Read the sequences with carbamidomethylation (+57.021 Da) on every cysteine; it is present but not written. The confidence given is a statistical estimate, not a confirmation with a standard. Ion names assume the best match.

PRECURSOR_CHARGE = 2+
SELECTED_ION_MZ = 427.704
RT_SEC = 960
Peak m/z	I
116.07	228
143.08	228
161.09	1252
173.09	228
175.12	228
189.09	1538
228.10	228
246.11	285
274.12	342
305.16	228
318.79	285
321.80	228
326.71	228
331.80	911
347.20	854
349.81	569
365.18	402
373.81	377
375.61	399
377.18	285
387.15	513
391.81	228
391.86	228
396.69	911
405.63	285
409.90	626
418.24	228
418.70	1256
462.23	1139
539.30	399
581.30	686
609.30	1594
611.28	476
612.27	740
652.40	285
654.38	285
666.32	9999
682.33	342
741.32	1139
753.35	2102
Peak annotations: 175.12 y_1+; 347.20 y_3+; 462.23 y_4+; 609.30 y_5+; 305.16 y_5++; 666.32 y_6+; 753.35 y_7+; 377.18 y_7++; 189.09 b_2+; 246.11 b_3+; 228.10 b_3-H2O+; 161.09 a_2+; 418.70 parent-H2O++; 173.09 int TA
Hits:
- TSGFDTAR (0.99)
Modified residues: none
Matched intensity: 65%
Protein: Tripeptidyl-peptidase 2 (CEY00_Acc28065, A0A2R6PM79)
Position in protein: 760-767

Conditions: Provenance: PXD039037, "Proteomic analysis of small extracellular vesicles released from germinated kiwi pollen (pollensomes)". The sample analysed here came from Actinidia chinensis. The sample: material: extracellular vesicles from pollen; treatment: germinated pollen; medium: germination medium (10% sucrose, boric acid, calcium nitrate). Enzymatic digestion was performed using trypsin. Which instrument? TripleTOF 6600.